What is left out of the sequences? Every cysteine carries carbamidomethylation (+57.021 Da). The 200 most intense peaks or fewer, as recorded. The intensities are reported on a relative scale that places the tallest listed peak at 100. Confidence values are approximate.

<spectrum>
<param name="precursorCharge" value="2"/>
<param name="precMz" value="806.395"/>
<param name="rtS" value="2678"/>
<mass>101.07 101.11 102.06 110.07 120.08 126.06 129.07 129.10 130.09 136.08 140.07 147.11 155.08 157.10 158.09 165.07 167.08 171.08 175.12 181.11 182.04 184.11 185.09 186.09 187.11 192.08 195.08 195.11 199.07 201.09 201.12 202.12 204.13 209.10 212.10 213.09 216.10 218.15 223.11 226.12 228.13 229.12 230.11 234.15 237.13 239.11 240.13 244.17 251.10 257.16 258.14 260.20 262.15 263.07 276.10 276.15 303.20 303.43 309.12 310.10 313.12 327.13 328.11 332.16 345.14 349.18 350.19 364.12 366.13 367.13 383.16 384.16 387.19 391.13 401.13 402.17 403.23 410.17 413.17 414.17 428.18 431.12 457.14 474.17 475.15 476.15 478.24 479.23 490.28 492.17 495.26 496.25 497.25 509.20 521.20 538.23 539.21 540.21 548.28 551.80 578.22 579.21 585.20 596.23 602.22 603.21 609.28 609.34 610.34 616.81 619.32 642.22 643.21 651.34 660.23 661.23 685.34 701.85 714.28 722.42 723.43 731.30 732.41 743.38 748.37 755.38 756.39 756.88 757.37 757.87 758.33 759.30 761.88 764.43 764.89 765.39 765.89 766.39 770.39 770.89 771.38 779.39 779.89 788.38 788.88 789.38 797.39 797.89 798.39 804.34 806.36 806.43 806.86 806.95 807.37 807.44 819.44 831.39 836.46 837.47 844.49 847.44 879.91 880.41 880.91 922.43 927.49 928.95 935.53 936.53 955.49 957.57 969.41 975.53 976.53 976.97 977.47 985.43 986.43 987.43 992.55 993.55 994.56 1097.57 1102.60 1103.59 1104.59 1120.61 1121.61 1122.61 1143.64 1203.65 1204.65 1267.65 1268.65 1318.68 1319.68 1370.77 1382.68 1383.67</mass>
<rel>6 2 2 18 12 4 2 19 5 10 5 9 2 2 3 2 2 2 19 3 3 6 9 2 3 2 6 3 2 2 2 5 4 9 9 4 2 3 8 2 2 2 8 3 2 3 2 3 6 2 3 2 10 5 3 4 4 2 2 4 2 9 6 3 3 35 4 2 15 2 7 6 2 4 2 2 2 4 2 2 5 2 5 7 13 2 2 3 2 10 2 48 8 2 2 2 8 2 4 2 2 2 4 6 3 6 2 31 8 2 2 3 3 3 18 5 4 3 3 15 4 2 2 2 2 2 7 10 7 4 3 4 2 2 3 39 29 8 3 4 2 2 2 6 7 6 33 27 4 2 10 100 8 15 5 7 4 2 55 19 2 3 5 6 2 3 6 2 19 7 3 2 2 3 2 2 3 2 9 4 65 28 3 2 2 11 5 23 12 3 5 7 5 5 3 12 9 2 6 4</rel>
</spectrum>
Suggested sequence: QTDM[Oxidation]QGVNLLFSSR [0.99]
Modified residues: oxidation on M4
Formula: C67H110N20O24S
Monoisotopic mass: 1610.7723 Da
Backbone bonds with an ion: 12 of 13
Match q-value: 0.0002
Precursor neutral mass: 1610.775 Da
Interpreted peaks:
- y9, 992.55
- y7, 836.46
- y4, 496.25
- y3, 349.18
- precursor-H2O 2+, 797.39
- y5, 609.34
- y9 13C, 993.55
- precursor-H2O 2+ 13C, 797.89
- y10, 1120.61
- y1, 175.12
- y7 13C, 837.47
- GV-CO internal, 129.10
- y8, 935.53
- b6-NH3, 660.23
- y6, 722.42
- b4-NH3, 475.15
- y10 13C, 1121.61
- imm(F), 120.08
- y12-CH4SO, 1318.68
- y10-NH3, 1103.59
- b4, 492.17
- y2, 262.15
- y12-CH4SO 13C, 1319.68
- b3-H2O, 327.13
- b9-NH3, 986.43
- b2-H2O, 212.10
- y5 13C, 610.34
- y4 13C, 497.25
- b2, 230.11
- y8 13C, 936.53
- y11-CH4SO, 1203.65
- b4-H2O, 474.17
- b5-NH3, 603.21
- a1, 101.07
- y12, 1382.68
- b3-NH3, 328.11
- b4-CH4SO, 428.18
- a2, 202.12
- y11, 1267.65
- y10-NH3 13C, 1104.59
- DM[Oxidation] internal, 263.07
- y11-CH4SO 13C, 1204.65
- b6-NH3 13C, 661.23
- y12 13C, 1383.67
- b2-NH3, 213.09
- y6 13C, 723.43
- precursor-H2O 2+ 13C2, 798.39
- y3 13C, 350.19
- y7-NH3, 819.44
- DM[Oxidation]Q internal, 391.13
- b9-NH3 13C, 987.43
- b7-NH3, 759.30
- M[Oxidation]Q internal, 276.10
- y4-NH3, 479.23
- b3, 345.14
- y3-NH3, 332.16
- y1-NH3, 158.09
- y11 13C, 1268.65
- y10 13C2, 1122.61
- b5-H2O, 602.22
- y9 13C2, 994.56
- y9-NH3, 975.53
- y10-H2O 2+, 551.80
- y4-H2O, 478.24
- GV internal, 157.10
- b4-NH3 13C, 476.15
- y10-H2O, 1102.60
- NL internal, 228.13
- QG internal, 186.09
- TDM[Oxidation] internal, 364.12
- y9-NH3 13C, 976.53
- b9-H2O, 985.43

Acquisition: Peptides were generated by digestion with trypsin. Measured on Q Exactive HF-X.